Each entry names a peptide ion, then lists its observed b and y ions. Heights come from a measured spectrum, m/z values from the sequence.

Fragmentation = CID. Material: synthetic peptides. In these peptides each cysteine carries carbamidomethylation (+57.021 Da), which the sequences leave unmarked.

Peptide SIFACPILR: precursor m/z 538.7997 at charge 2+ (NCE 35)
175.119 1 y1
201.123 10 b2
249.674 1 y4++
288.203 2 y2
329.689 6 y5++
348.192 10 b3
365.207 1 y6++
401.287 3 y3
419.229 8 b4
438.742 100 y7++
495.284 1 y8++
498.340 21 y4
579.260 5 b5
658.370 24 y5
676.312 1 b6
729.408 20 y6
789.396 1 b7
876.476 39 y7
902.480 2 b8
989.560 1 y8

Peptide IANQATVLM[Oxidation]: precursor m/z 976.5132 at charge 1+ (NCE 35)
279.137 3 y2
299.171 4 b3
378.206 1 y3
427.230 6 b4
479.253 19 y4
498.267 11 b5
550.291 22 y5
599.315 9 b6
678.349 5 y6
698.383 72 b7
792.392 14 y7
811.467 100 b8
863.429 10 y8

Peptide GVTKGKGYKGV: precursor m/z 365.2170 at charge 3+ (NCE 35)
118.086 1 y1
152.105 1 y3++
157.097 4 b2
175.108 1 y2
222.134 1 b5++
233.637 1 y4++
258.145 1 b3
262.147 1 y5++
286.182 1 b6++
303.203 1 y3
314.692 1 b7++
326.195 1 y6++
354.706 1 y7++
386.240 1 b4
396.224 1 b8++
418.753 3 y8++
443.261 1 b5
460.272 4 b9++
466.266 1 y4
469.277 100 y9++
488.782 3 b10++
518.811 1 y10++
523.287 3 y5
571.356 1 b6
628.378 1 b7
651.382 1 y6
708.404 3 y7
791.441 1 b8
836.499 1 y8

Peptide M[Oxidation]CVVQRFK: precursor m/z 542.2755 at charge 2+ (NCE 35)
294.181 10 y2
308.073 45 b2
339.208 2 y5++
388.742 6 y6++
395.689 17 b6++
407.142 65 b3
450.282 42 y3
468.758 10 y7++
469.223 14 b7++
506.210 30 b4
578.341 50 y4
634.269 9 b5
677.409 100 y5
776.478 56 y6
790.370 19 b6
936.508 10 y7
937.438 28 b7

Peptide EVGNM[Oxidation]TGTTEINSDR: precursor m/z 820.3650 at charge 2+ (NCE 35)
286.140 1 b3
290.146 6 y2
377.178 24 y3
400.183 1 b4
468.225 1 y8++
491.221 100 y4
496.736 1 y9++
547.218 6 b5
547.260 6 y10++
604.305 66 y5
620.777 7 y11++
648.266 5 b6
677.799 9 y12++
705.287 2 b7
706.310 60 y13++
733.348 48 y6
755.844 5 y14++
806.335 3 b8
834.395 56 y7
907.383 2 b9
935.443 30 y8
992.464 87 y9
1036.425 7 b10
1093.512 77 y10
1149.509 14 b11
1240.547 16 y11
1263.552 6 b12
1350.584 1 b13
1354.590 2 y12
1411.612 8 y13
1465.611 4 b14

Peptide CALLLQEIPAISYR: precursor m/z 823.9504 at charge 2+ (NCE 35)
232.075 1 b2
338.182 2 y2
345.159 18 b3
410.240 1 y7++
425.214 30 y3
458.243 13 b4
538.298 5 y4
571.327 14 b5
595.332 1 y10++
609.336 4 y5
651.874 1 y11++
699.386 11 b6
706.388 100 y6
708.417 3 y12++
743.935 1 y13++
819.472 5 y7
828.428 3 b7
941.512 48 b8
948.515 26 y8
1038.565 1 b9
1076.573 40 y9
1109.602 4 b10
1189.658 23 y10
1222.686 24 b11
1302.742 7 y11
1309.718 2 b12
1415.826 1 y12
1472.782 1 b13

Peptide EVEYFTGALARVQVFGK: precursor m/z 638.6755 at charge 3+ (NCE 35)
204.134 1 y2
229.118 2 b2
289.668 1 y5++
339.203 1 y6++
351.203 1 y3
358.161 1 b3
417.253 4 y7++
450.271 2 y4
452.772 13 y8++
509.314 12 y9++
521.224 1 b4
544.832 5 y10++
578.330 4 y5
619.314 1 b11++
623.867 66 y12++
668.293 1 b5
677.398 3 y6
697.401 100 y13++
732.878 1 b13++
778.933 88 y14++
782.412 1 b14++
826.362 1 b7
833.499 1 y7
843.454 55 y15++
855.946 1 b15++
884.457 1 b16++
892.988 1 y16++
897.399 1 b8
904.536 1 y8
1010.483 1 b9
1017.620 1 y9
1081.520 1 b10
1088.657 1 y10
1145.679 1 y11
1237.621 1 b11
1246.727 1 y12
1336.690 1 b12
1393.795 1 y13

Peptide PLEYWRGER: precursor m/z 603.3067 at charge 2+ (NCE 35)
175.119 13 y1
211.144 13 b2
259.146 1 y4++
304.162 3 y2
340.187 20 b3
352.185 2 y5++
361.183 22 y3
423.219 1 b6++
433.717 100 y6++
451.730 1 b7++
498.238 20 y7++
503.250 12 b4
516.251 4 b8++
517.284 5 y4
554.780 19 y8++
689.329 3 b5
703.363 7 y5
845.430 21 b6
866.427 11 y6
902.452 4 b7
995.469 6 y7
1031.495 79 b8
1108.553 2 y8

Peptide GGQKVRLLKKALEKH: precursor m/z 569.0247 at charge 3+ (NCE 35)
186.106 1 b4++
243.109 1 b3
263.653 1 y4++
284.172 1 y2
299.171 1 y5++
363.219 1 y6++
370.232 1 b7++
371.204 1 b4
426.774 1 b8++
427.266 1 y7++
470.272 1 b5
483.808 1 y8++
490.822 6 b9++
526.298 2 y4
540.350 1 y9++
554.869 7 b10++
590.388 2 b11++
597.336 2 y5
618.401 1 y10++
626.373 1 b6
646.930 2 b12++
667.935 1 y11++
711.451 22 b13++
725.430 2 y6
731.983 1 y12++
739.457 1 b7
775.499 100 b14++
824.523 1 y14++
852.541 2 b8
853.525 2 y7
966.609 1 y8
980.636 2 b9
1079.693 1 y9
1108.731 1 b10
1179.768 1 b11
1292.853 1 b12

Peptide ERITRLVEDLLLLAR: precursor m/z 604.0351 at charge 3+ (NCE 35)
175.119 4 y1
180.124 1 y3++
200.121 1 b3++
246.156 3 y2
250.645 1 b4++
286.151 5 b2
293.208 1 y5++
359.240 11 y3
385.238 3 b6++
399.235 1 b3
407.263 1 y7++
472.324 34 y4
521.319 12 y9++
556.807 96 b9++
577.861 2 y10++
585.408 34 y5
613.349 14 b10++
655.911 5 y11++
656.384 6 b5
669.891 24 b11++
698.492 100 y6
706.435 8 y12++
726.433 30 b12++
762.977 35 y13++
769.468 8 b6
782.975 29 b13++
813.519 27 y7
818.493 25 b14++
868.536 1 b7
942.562 16 y8
997.579 1 b8
1041.630 5 y9
1112.606 1 b9
1154.714 5 y10
1225.690 1 b10
1310.815 1 y11
1338.774 1 b11
1411.863 1 y12
1451.858 1 b12
1564.942 1 b13

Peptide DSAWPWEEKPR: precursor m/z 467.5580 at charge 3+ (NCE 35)
175.119 8 y1
200.637 1 y3++
203.066 13 b2
265.158 1 y4++
272.172 2 y2
274.103 6 b3
329.680 1 y5++
400.267 14 y3
422.719 6 y6++
460.183 10 b4
471.246 19 y7++
529.309 5 y4
557.235 1 b5
564.285 100 y8++
599.804 74 y9++
643.320 1 y10++
658.352 12 y5
743.315 1 b6
844.431 3 y6
872.357 1 b7
941.484 1 y7
1001.400 1 b8

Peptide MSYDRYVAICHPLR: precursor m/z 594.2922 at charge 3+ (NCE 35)
175.119 4 y1
193.132 1 y3++
219.080 3 b2
261.661 8 y4++
288.203 3 y2
327.139 1 b5++
341.676 15 y5++
382.143 1 b3
385.256 69 y3
398.218 12 y6++
433.737 9 y7++
458.205 4 b7++
483.271 2 y8++
493.724 8 b8++
497.170 4 b4
522.315 68 y4
550.266 10 b9++
564.803 4 y9++
630.281 3 b10++
642.853 22 y10++
653.271 10 b5
682.345 73 y5
698.810 22 b11++
700.367 10 y11++
747.337 4 b12++
781.898 72 y12++
795.429 27 y6
803.879 5 b13++
816.334 18 b6
825.414 100 y13++
866.466 27 y7
915.403 15 b7
965.535 1 y8
986.440 39 b8
1099.524 20 b9
1128.598 1 y9
1259.555 10 b10
1396.614 1 b11

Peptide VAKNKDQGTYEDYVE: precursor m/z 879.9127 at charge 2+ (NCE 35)
247.129 1 y2
299.208 2 b3
410.192 3 y3
413.251 5 b4
471.754 1 b9++
525.219 2 y4
541.346 6 b5
553.285 1 b10++
617.807 6 b11++
654.262 5 y5
656.373 19 b6
675.320 15 b12++
730.812 2 y12++
756.852 41 b13++
784.431 20 b7
794.860 22 y13++
806.386 100 b14++
817.325 5 y6
830.378 7 y14++
841.453 6 b8
918.373 3 y7
942.500 16 b9
975.394 3 y8
1103.453 23 y9
1105.564 15 b10
1218.480 4 y10
1234.606 16 b11
1346.575 4 y11
1349.633 21 b12
1460.618 8 y12
1512.697 3 b13
1588.713 1 y13
1611.765 1 b14
1659.750 1 y14